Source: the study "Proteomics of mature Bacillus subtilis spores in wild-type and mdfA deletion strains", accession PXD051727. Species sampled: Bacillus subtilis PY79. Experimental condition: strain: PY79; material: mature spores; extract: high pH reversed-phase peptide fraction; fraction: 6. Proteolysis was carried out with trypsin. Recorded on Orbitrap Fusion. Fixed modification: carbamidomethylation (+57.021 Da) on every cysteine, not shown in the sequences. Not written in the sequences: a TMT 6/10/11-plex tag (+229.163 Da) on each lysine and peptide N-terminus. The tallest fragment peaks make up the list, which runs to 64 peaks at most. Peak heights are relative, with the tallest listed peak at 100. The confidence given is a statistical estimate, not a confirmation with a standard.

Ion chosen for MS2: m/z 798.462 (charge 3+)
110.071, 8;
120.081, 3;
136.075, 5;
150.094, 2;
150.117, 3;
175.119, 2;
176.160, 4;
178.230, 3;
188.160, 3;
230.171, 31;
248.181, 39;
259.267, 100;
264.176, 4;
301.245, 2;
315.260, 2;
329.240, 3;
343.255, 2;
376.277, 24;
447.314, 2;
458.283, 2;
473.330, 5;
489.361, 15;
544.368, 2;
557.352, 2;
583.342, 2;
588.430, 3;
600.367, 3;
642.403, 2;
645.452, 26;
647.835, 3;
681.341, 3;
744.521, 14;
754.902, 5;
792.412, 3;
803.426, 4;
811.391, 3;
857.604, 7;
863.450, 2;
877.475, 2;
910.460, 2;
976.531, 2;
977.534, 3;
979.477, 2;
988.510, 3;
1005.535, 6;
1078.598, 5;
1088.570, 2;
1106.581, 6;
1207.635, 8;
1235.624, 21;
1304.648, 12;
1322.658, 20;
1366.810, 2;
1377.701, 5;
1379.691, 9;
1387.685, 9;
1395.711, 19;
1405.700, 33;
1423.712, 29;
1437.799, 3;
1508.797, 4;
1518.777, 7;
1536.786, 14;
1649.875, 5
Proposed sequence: VRDGYGQTESTLLVGVLK, 99%
Formula: C101[13C]8H183N25[15N]2O32 | Monoisotopic mass: 2392.3732 Da | Intensity explained: 57% | Bond coverage: 14 of 17 | Species: Bacillus subtilis | Precursor neutral mass: 2392.364 Da
Matched peaks:
y1: 376.277
y2: 489.361
y3: 588.430
y4: 645.452
y5: 744.521
y6: 857.604
b1: 329.240
b3: 600.367
b6: 877.475
b7: 1005.535
b8: 1106.581
b9: 1235.624
b10: 1322.658
b11: 1423.712
b12: 1536.786
b13: 1649.875
b3-NH3: 583.342
b5-NH3: 803.426
b7-NH3: 988.510
b8-H2O: 1088.570
b10-H2O: 1304.648
b11-H2O: 1405.700
b12-H2O: 1518.777
a1: 301.245
a7: 977.534
a9: 1207.635
a11: 1395.711
a12: 1508.797
imm Y: 136.075
cleaved tag: 230.171